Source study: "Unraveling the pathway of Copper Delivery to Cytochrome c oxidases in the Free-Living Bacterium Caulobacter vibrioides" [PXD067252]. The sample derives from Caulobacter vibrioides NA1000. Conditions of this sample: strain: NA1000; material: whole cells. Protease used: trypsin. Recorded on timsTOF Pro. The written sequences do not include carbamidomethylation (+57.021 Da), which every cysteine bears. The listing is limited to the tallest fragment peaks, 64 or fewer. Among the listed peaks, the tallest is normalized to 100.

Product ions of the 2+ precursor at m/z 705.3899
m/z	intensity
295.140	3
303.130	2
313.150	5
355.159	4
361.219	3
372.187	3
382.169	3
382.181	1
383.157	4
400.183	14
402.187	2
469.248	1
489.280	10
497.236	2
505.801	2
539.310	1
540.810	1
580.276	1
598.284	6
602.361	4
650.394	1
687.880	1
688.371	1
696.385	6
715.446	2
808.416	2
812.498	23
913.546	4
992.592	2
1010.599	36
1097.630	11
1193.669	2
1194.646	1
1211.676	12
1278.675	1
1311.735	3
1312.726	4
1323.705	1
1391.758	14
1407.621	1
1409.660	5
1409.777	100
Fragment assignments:
- 295.140: b3-H2O
- 303.130: internal-TNS
- 313.150: b3
- 361.219: y3
- 372.187: a4
- 382.169: b4-H2O
- 383.157: b4-NH3
- 400.183: b4
- 489.280: y4
- 497.236: b5
- 505.801: y9++
- 540.810: y10-NH3++
- 580.276: b6-H2O
- 598.284: b6
- 602.361: y5
- 696.385: p-H2O++
- 715.446: y6
- 808.416: b8
- 812.498: y7
- 913.546: y8
- 992.592: y9-H2O
- 1010.599: y9
- 1097.630: y10
- 1193.669: y11-H2O
- 1194.646: y11-NH3
- 1211.676: y11
- 1312.726: y12
- 1409.777: p
Leading candidate: PTNSPTPLIQVSR (confidence 0.99)
Mods: none | Formula: C61H104N18O20 | Precursor mass error: -1.5 ppm | Intensity explained: 88% | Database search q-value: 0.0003 | Taxon: Caulobacter vibrioides | Peptide ends: one end was not made by the enzyme